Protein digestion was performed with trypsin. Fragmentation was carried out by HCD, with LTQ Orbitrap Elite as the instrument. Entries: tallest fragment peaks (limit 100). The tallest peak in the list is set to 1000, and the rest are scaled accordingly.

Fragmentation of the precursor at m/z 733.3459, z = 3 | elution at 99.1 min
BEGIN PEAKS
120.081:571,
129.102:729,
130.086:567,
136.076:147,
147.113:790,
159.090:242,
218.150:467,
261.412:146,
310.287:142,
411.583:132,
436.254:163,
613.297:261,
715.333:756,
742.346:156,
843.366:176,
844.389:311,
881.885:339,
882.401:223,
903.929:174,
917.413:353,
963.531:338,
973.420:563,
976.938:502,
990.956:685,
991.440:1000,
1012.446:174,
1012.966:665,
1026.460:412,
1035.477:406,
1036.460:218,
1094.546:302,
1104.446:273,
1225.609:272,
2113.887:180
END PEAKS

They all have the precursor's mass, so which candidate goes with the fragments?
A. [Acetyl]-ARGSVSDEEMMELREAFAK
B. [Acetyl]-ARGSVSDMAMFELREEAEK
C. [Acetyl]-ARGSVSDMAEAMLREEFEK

Which one? A, [Acetyl]-ARGSVSDEEMMELREAFAK. A count of matched b and y ions gives 17 for A, 6 for B and 6 for C.

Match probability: 0.99
Marked peaks: {"120.081": "imm. F", "129.102": "y1-H2O", "130.086": "y1-NH3", "147.113": "y1", "218.150": "y2", "436.254": "y4", "613.297": "y10²⁺", "715.333": "b7", "742.346": "y12²⁺", "843.366": "y14²⁺", "844.389": "b8", "881.885": "b15²⁺", "917.413": "b16²⁺", "963.531": "y8", "973.420": "b9", "990.956": "b17²⁺", "1026.460": "b18²⁺", "1094.546": "y9", "1104.446": "b10", "1225.609": "y10"}